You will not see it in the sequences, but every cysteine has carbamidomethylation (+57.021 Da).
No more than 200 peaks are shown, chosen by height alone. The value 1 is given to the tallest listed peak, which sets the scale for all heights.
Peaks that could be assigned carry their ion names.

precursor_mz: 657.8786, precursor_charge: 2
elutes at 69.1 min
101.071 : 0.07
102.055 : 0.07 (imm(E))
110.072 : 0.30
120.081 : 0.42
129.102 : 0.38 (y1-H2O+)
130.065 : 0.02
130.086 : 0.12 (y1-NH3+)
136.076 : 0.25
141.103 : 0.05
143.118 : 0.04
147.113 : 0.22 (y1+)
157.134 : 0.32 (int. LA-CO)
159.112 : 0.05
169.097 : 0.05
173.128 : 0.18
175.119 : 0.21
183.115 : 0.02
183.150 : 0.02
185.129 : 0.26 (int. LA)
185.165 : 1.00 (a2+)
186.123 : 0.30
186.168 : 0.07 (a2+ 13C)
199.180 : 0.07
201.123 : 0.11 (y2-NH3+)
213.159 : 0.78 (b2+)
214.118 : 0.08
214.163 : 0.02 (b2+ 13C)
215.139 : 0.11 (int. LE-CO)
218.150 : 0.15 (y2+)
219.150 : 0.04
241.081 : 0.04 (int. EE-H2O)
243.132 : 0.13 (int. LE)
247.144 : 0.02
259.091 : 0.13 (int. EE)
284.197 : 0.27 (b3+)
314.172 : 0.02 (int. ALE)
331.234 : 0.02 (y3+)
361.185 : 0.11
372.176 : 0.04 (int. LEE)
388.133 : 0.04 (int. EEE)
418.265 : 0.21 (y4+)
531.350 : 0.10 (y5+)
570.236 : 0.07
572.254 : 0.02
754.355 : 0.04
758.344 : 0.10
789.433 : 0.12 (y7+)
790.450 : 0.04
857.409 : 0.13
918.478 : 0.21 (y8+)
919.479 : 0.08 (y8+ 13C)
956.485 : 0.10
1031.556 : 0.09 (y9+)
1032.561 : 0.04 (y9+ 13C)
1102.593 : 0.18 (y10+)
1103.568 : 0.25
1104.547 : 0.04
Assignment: VLALEEELSIAK (confidence 0.99)
Modifications: none
Chemical formula: C59H103N13O20
Calculated mass: 1313.7442 Da
Mass error: -1.2 ppm
Share of listed intensity explained: 63%
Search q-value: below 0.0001
Neutral mass: 1313.743 Da
Likely also present: NVFVVFYSGER, charge 2, m/z 658.84; its peaks: y1+ 175.119, b2+ 214.118, b3+ 361.185, y6+ 758.344, y7+ 857.409, b8+ 956.485

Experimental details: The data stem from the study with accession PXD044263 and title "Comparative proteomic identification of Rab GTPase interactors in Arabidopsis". Source species: Arabidopsis thaliana. Sample conditions: strain: Col-0; material: roots; treatment: naphthyl acetic acid; dose: 5 µM; time: 3 days after treatment (17 days growth); medium: 0.3x Murashige and Skoog, 1% sucrose, liquid; extract: anti-GFP co-immunoprecipitation of crosslinked microsomes. The protease used was trypsin. Data acquired on Q Exactive.